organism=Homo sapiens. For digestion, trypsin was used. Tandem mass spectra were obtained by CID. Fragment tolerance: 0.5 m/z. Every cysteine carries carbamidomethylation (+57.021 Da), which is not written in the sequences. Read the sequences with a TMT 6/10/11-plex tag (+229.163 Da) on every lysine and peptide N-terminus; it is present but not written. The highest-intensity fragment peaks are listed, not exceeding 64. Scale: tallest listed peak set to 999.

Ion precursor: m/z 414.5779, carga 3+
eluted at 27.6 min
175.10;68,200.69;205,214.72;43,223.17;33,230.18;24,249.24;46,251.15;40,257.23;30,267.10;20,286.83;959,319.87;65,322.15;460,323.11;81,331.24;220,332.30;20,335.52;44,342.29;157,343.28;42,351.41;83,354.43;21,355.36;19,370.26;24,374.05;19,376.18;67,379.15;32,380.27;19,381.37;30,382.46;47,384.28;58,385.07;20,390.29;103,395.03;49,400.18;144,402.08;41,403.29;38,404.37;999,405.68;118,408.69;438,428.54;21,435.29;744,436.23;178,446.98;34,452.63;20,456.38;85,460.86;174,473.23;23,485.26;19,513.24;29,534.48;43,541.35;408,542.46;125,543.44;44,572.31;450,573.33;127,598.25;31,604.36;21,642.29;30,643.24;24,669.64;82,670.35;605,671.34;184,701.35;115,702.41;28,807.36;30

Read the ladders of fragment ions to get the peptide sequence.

The 3+ precursor ion, m/z 414.5779, has neutral mass 1240.712 Da.

y series, reading in from the C-terminus, initial value water plus a proton (19.018):
y1 175.10: +156.08 = R
y2 322.15: +147.05 = F
y3 435.29: +113.14 = L/I
y4 572.31: +137.02 = H
y5 701.35: +129.04 = E
From the last y ion up to MH+: 540.37 = a gap (residues unknown)

Reading the b ions from the N-terminus, with a proton (1.007) as the start:
b1 331.24: +330.23 = T with the terminal +229.16
b3 541.35: +210.11 = a gap (could be L/I + P, in either order)
b4 670.35: +129.00 = E
b5 807.36: +137.01 = H
Difference between MH+ less water and the last b ion: 416.35 = a gap (residues unknown)

Combined: T<210.11>EHLFR. These steps give only the mass of each gap. Leu and Ile weigh the same, so both are written L.

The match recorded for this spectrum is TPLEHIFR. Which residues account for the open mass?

210.11 Da is PL, whose residues add up to 210.137.
Total: 1240.713 Da calculated, 1240.712 Da from the precursor.

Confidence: secure, 99%
Fragment annotation:
m/z 175.10: y1
m/z 322.15: y2
m/z 435.29: y3
m/z 572.31: y4
m/z 286.83: y4 2+
m/z 701.35: y5
m/z 351.41: y5 2+
m/z 456.38: y7 2+
m/z 331.24: b1
m/z 541.35: b3
m/z 670.35: b4
m/z 807.36: b5
m/z 404.37: b5 2+
m/z 460.86: b6 2+
m/z 534.48: b7 2+
m/z 342.29: y5-H2O 2+
m/z 400.18: a2
m/z 408.69: parent-H2O 3+
m/z 436.23: y3 iso1
m/z 542.46: b3 iso1
m/z 573.33: y4 iso1
m/z 671.34: b4 iso1
m/z 702.41: y5 iso1